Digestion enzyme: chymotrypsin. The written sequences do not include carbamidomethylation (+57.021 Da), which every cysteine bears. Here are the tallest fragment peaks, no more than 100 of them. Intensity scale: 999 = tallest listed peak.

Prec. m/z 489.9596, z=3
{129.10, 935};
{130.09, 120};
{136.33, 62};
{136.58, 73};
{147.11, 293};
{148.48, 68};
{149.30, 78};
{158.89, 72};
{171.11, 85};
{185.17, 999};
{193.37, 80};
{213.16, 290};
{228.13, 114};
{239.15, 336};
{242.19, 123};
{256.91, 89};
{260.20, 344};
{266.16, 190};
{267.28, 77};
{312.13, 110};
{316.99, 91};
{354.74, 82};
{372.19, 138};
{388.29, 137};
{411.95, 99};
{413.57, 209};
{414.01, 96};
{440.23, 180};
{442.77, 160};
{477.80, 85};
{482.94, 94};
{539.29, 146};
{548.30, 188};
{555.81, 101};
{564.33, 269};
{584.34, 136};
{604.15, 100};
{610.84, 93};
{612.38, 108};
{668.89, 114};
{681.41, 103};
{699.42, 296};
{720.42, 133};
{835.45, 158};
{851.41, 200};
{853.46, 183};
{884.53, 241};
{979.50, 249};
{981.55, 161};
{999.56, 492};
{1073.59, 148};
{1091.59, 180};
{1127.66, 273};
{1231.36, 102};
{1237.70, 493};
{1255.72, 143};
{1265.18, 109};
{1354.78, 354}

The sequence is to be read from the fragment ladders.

Taking the precursor at m/z 489.9596 with its charge of 3+, we get a neutral mass of 1466.857 Da.

The y series goes from the C-terminus, and its starting value is water plus a proton (19.018):
y1 147.11: +128.09 = K
y2 260.20: +113.09 = L/I
y3 388.29: +128.09 = K
y5 612.38: +224.09 = maybe H + S; order not shown
y6 699.42: +87.04 = S
y8 884.53: +185.11 = maybe G + K; order not shown
y9 999.56: +115.03 = D
y10 1127.66: +128.10 = K
y11 1255.72: +128.06 = Q
y12 1354.78: +99.06 = V
Step from the final y ion to the whole peptide (MH+): 113.08 = L/I

From the N-terminus, the b series, with one proton (1.007) as its origin:
b2 213.16: +212.15 = maybe L/I + V; order not shown
b(n) 584.34: +371.18 = an open gap

From these steps alone: LVQKD(185.11 Da)S(224.09 Da)KLK. Any L could be I.

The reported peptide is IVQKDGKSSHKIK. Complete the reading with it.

The gap of 185.11 is GK, calculated 185.116.
The gap of 224.09 is SH, calculated 224.091.
Its calculated mass is 1466.857 Da, and the precursor gives 1466.857.

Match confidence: almost certain
Fragment assignments: y1-H2O 129.10, y1-NH3 130.09, y1 147.11, a2 185.17, b2 213.16, internal VQ 228.13, y2-H2O 242.19, y2 260.20, internal HK 266.16, internal SSH 312.13, internal QKD 372.19, y3 388.29, internal KSSH 440.23, y8^2 442.77, y10^2 564.33, b5 584.34, y5 612.38, y12-H2O^2 668.89, y6-H2O 681.41, y6 699.42, y8 884.53, y9-H2O 981.55, y9 999.56, y10 1127.66, y11-H2O 1237.70, y11 1255.72, y12 1354.78